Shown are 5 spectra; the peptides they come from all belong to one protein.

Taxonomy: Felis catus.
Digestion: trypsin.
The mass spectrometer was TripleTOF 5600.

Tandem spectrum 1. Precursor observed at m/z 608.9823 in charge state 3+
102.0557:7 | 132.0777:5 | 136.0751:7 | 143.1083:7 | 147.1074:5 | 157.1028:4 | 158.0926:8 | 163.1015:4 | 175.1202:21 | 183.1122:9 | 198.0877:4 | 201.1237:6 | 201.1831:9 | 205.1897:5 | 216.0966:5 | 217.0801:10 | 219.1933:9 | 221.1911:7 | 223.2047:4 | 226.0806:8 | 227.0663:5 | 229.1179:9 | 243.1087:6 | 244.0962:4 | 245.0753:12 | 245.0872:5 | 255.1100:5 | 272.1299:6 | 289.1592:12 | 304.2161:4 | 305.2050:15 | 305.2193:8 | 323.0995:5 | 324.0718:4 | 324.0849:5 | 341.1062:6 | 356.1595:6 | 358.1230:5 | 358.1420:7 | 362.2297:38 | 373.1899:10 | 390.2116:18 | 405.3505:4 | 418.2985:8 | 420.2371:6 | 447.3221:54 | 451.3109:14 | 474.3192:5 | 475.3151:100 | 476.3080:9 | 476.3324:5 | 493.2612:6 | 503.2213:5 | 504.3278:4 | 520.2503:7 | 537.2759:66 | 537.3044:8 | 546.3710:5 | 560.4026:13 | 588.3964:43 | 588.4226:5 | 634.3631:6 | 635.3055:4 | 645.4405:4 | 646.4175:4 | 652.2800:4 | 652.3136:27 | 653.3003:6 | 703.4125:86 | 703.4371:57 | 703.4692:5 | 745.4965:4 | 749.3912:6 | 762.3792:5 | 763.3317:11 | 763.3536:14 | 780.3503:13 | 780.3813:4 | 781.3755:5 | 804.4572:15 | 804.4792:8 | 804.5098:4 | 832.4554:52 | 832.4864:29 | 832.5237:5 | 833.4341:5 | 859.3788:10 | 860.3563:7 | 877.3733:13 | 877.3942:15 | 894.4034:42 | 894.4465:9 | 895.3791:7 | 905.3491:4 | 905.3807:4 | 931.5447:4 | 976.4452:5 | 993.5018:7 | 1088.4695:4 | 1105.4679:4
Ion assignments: 102.0557 -> immonium E; 158.0926 -> y1-NH3+; 175.1202 -> y1+; 198.0877 -> internal TN-H2O; 201.1237 -> internal ID-CO; 216.0966 -> internal TN; 217.0801 -> internal DE-CO; 227.0663 -> internal DE-H2O; 229.1179 -> internal ID; 243.1087 -> internal NQ; 245.0753 -> internal DE; 272.1299 -> y2-NH3+; 289.1592 -> y2+; 362.2297 -> b1+; 373.1899 -> y3-NH3+; 390.2116 -> y3+; 447.3221 -> a2+; 475.3151 -> b2+; 520.2503 -> y4-NH3+; 537.2759 -> y4+; 560.4026 -> a3+; 588.3964 -> b3+; 652.3136 -> y5+; 703.4371 -> b4+; 763.3317 -> y6-NH3+; 780.3503 -> y6+; 804.4792 -> a5+; 832.4864 -> b5+; 877.3733 -> y7-NH3+; 894.4034 -> y7+; 931.5447 -> b6+; 976.4452 -> y8-NH3+
Best candidate: [+304.2054]-GLIDEVNQDFTNR
Estimated probability: 99%

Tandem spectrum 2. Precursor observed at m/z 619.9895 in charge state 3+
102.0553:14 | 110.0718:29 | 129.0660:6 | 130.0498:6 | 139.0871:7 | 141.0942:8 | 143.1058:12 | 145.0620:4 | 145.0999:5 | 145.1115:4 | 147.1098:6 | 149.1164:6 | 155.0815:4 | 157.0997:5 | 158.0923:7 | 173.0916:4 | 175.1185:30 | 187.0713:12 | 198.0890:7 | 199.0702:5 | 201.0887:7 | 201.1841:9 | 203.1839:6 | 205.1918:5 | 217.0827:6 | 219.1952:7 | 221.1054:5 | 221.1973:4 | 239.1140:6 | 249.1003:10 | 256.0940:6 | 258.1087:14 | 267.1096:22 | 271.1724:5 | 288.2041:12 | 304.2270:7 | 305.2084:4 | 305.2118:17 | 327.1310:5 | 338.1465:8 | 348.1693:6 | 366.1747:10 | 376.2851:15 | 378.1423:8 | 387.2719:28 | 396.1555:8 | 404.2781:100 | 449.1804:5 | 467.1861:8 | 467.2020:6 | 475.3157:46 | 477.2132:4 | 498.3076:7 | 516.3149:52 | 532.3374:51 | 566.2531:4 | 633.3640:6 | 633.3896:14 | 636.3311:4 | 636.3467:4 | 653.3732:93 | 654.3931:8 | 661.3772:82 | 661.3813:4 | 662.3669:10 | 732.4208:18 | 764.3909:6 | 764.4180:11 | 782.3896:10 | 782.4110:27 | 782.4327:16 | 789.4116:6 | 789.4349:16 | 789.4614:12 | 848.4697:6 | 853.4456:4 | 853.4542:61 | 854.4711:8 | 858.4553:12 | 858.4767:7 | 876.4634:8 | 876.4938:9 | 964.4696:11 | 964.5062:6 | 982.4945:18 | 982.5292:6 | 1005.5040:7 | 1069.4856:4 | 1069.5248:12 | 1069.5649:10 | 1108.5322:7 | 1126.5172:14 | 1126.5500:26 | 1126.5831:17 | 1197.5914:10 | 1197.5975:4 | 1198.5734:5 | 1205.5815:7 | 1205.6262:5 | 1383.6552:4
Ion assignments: 102.0553 -> immonium E; 110.0718 -> immonium H; 129.0660 -> internal AG; 145.0620 -> internal GS; 158.0923 -> y1-NH3+; 173.0916 -> internal EA-CO; 175.1185 -> y1+; 187.0713 -> internal GE; 199.0702 -> internal SE-H2O; 201.0887 -> internal EA; 217.0827 -> internal SE; 239.1140 -> internal EH-CO; 249.1003 -> internal EH-H2O; 258.1087 -> internal AGE; 267.1096 -> internal EH; 271.1724 -> y2-NH3+; 288.2041 -> y2+; 305.2118 -> whole tag; 338.1465 -> internal AEH; 366.1747 -> internal HEV; 376.2851 -> a1+; 387.2719 -> y3+; 404.2781 -> b1+; 467.1861 -> internal EAEH; 475.3157 -> b2+; 498.3076 -> y4-H2O+; 516.3149 -> y4+; 532.3374 -> b3+; 633.3896 -> a4+; 636.3467 -> y5-NH3+; 653.3732 -> y5+; 661.3813 -> b4+; 732.4208 -> b5+; 764.4180 -> y6-H2O+; 782.4110 -> y6+; 789.4349 -> b6+; 853.4542 -> y7+; 858.4553 -> b7-H2O+; 876.4634 -> b7+; 964.4696 -> y8-H2O+; 982.4945 -> y8+; 1005.5040 -> b8+; 1069.5248 -> y9+; 1108.5322 -> y10-H2O+; 1126.5500 -> y10+; 1197.5914 -> y11+; 1205.5815 -> b10+; 1383.6552 -> y13+
Best candidate: [+304.2054]-VAGEAGSEAEHEVLR
Estimated probability: 99%

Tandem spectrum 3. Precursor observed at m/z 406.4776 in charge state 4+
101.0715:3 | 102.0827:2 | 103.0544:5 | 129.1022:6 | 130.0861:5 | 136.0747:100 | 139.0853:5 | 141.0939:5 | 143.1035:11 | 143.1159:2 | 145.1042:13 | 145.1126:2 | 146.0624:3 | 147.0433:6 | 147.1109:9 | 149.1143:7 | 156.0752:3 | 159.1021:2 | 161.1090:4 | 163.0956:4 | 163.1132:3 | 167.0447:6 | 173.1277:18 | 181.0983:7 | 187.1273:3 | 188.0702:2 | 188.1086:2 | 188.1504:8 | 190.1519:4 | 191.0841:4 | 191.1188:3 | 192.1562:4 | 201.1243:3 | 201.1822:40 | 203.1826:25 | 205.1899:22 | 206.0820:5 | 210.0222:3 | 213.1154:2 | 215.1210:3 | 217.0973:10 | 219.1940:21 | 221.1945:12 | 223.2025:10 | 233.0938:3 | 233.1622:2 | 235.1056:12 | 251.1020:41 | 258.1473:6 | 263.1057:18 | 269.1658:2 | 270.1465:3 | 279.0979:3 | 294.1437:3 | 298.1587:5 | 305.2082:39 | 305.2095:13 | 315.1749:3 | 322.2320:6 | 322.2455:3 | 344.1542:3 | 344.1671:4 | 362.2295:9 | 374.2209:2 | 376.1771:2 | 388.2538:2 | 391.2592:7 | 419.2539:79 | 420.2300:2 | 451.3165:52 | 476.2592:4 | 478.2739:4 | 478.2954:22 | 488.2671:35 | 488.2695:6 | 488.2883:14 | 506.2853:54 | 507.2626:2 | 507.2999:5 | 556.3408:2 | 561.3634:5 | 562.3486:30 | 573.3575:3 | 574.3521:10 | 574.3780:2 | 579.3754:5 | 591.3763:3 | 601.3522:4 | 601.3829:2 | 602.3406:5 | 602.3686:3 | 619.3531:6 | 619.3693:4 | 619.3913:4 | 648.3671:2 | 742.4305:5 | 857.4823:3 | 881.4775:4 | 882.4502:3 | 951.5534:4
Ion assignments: 101.0715 -> immonium Q; 136.0747 -> immonium Y; 305.2095 -> whole tag; 391.2592 -> a1+; 419.2539 -> b1+; 420.2300 -> y4-H2O++; 451.3165 -> y1+; 478.2954 -> a2+; 506.2853 -> b2+; 561.3634 -> y2-H2O+; 562.3486 -> y2-NH3+; 579.3754 -> y2+; 591.3763 -> a3+; 602.3406 -> b3-NH3+; 619.3693 -> b3+; 742.4305 -> y3+
Best candidate: [+304.2054]-NSLFDYQK[+304.2054]
Estimated probability: 99%

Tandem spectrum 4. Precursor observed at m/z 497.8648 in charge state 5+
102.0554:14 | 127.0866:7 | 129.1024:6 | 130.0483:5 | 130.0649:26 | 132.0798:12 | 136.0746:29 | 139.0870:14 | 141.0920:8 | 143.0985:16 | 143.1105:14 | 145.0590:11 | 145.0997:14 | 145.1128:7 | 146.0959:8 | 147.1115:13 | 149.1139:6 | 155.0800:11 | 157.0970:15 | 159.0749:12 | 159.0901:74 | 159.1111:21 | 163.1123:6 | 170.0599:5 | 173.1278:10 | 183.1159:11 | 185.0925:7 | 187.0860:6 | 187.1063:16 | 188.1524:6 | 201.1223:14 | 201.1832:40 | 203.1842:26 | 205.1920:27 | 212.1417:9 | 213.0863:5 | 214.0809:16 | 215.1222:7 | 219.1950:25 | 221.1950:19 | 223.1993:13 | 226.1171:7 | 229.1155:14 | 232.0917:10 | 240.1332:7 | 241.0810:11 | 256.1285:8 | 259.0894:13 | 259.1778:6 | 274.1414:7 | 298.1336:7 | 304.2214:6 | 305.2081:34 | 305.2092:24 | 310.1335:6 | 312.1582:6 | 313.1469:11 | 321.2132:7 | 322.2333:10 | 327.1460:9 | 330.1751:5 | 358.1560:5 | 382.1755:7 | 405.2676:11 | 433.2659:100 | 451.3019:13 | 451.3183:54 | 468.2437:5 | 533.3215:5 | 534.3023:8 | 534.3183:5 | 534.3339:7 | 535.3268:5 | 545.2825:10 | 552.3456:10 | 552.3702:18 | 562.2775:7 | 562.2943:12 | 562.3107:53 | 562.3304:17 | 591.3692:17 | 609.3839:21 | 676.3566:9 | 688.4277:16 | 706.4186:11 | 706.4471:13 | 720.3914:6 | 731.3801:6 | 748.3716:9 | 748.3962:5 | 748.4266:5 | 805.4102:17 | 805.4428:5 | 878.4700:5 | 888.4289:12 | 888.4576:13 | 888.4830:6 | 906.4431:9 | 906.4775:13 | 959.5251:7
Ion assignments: 102.0554 -> immonium E; 159.0901 -> immonium W; 214.0809 -> internal SGS-H2O; 232.0917 -> internal SGS; 256.1285 -> internal PGT; 274.1414 -> internal SVS; 433.2659 -> b1+; 451.3183 -> y1+; 534.3183 -> a2+; 545.2825 -> b2-NH3+; 552.3702 -> y2+; 562.3107 -> b2+; 591.3692 -> y3-H2O+; 609.3839 -> y3+; 688.4277 -> y4-H2O+; 706.4471 -> y4+; 720.3914 -> a3+; 731.3801 -> b3-NH3+; 748.3962 -> b3+; 805.4102 -> b4+; 878.4700 -> a5+; 888.4576 -> b5-H2O+; 906.4775 -> b5+
Best candidate: [+304.2054]-QEWGTVEEVSGSVSPGTK[+304.2054]
Estimated probability: 99%

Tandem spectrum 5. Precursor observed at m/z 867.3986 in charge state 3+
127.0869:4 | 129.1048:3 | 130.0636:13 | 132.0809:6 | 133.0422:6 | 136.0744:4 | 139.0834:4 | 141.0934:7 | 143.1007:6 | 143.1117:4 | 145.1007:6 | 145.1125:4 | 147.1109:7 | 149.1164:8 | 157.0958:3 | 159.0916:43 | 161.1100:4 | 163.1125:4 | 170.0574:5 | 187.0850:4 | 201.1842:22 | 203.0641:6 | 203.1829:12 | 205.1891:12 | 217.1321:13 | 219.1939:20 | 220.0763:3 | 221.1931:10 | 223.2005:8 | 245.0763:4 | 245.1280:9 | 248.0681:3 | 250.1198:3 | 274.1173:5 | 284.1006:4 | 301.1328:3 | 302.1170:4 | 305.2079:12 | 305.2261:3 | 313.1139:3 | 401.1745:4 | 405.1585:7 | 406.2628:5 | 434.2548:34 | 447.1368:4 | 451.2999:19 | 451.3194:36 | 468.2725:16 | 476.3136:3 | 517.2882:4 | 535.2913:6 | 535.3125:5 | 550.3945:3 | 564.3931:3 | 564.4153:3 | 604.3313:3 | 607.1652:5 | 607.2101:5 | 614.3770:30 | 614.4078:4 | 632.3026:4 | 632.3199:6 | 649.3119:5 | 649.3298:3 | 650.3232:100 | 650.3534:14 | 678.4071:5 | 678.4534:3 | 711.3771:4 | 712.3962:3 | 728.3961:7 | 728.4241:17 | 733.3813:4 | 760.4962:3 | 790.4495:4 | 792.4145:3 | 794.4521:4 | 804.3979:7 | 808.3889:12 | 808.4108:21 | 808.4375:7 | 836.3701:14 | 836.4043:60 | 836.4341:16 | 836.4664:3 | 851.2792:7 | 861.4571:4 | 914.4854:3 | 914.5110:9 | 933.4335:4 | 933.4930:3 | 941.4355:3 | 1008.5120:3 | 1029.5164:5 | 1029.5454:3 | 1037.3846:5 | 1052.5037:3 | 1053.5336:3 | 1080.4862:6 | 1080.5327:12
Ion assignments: 133.0422 -> immonium C(cam); 136.0744 -> immonium Y; 159.0916 -> immonium W; 203.0641 -> internal SD; 217.1321 -> internal PF-CO; 220.0763 -> internal C[+57.0215]S-CO; 245.0763 -> internal DE; 245.1280 -> internal PF; 248.0681 -> internal C[+57.0215]S; 405.1585 -> internal PFC[+57.0215]; 406.2628 -> a1+; 434.2548 -> b1+; 447.1368 -> internal SDED; 451.3194 -> y1+; 517.2882 -> b2-H2O+; 535.3125 -> b2+; 614.3770 -> y2+; 632.3199 -> b3-H2O+; 650.3232 -> b3+; 728.4241 -> y3+; 808.4108 -> a4+; 836.4043 -> b4+; 914.5110 -> y4+; 1029.5164 -> y5+; 1080.5327 -> b6+
Best candidate: [+304.2054]-ETDWPFC[+57.0215]SDEDWNYK[+304.2054]
Estimated probability: 99%

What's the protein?
Fibrinogen alpha chain (FGA, A0ABI7Z0H7).

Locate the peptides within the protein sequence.
ETDWPFCSDEDWNYK (49-63), GLIDEVNQDFTNR (72-84), NSLFDYQK (90-97), QEWGTVEEVSGSVSPGTK (452-469), VAGEAGSEAEHEVLR (631-645).

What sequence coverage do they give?
69 of 901 residues; coverage 8%.